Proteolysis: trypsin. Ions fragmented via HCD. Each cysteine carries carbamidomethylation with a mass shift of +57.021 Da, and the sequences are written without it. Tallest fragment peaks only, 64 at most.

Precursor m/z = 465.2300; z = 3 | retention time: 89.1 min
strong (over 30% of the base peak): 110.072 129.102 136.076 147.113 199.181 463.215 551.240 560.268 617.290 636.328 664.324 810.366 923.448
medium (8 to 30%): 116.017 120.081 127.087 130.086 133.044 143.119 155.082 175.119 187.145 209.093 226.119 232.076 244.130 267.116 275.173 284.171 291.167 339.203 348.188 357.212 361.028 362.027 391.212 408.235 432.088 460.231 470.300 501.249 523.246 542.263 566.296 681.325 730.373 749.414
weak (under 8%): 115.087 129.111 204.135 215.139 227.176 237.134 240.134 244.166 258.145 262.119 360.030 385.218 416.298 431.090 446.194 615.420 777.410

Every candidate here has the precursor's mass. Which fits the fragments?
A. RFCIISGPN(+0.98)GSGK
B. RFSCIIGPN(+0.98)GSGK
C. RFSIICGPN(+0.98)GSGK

The answer is B, RFSCIIGPN(+0.98)GSGK.

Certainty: highly likely
What each peak is:
* 120.08 = imm F
* 127.09 = internal GP-CO
* 129.10 = y1-H2O
* 129.11 = a1
* 130.09 = y1-NH3
* 133.04 = imm C(cam)
* 147.11 = y1
* 155.08 = internal GP
* 204.14 = y2
* 267.12 = b4-H2O(2+)
* 291.17 = y3
* 348.19 = y4
* 391.21 = b3
* 446.19 = y5-NH3
* 463.22 = y5
* 523.25 = a4
* 542.26 = y6-H2O
* 551.24 = b4
* 560.27 = y6
* 617.29 = y7
* 636.33 = a5
* 664.32 = b5
* 730.37 = y8
* 749.41 = a6
* 777.41 = b6
Likely co-fragmented peptide: ILDKLEDYQQK (3+, m/z 464.92): b2 227.18, y2 275.17, b4 470.30, y4 566.30, y5 681.33, y6 810.37, y7 923.45